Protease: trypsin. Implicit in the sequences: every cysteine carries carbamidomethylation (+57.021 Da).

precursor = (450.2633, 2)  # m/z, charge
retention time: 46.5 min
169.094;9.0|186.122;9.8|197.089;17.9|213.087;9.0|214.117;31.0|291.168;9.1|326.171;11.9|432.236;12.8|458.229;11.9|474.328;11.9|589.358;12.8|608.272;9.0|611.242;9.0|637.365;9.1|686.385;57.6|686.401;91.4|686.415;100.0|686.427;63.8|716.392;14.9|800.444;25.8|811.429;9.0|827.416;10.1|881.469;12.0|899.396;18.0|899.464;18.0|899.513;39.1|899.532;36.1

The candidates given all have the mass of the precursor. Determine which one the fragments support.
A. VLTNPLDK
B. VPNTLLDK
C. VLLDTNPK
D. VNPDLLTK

Candidate D. b and y ions that find a matching peak: 1 for A, 2 for B, 1 for C and 5 for D.

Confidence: secure
Fragment assignments: 186.122 is a(2), 197.089 is b(2)-NH3, 214.117 is b(2), 326.171 is int PDL, 474.328 is y(4), 589.358 is y(5), 686.415 is y(6), 800.444 is y(7), 899.513 is precursor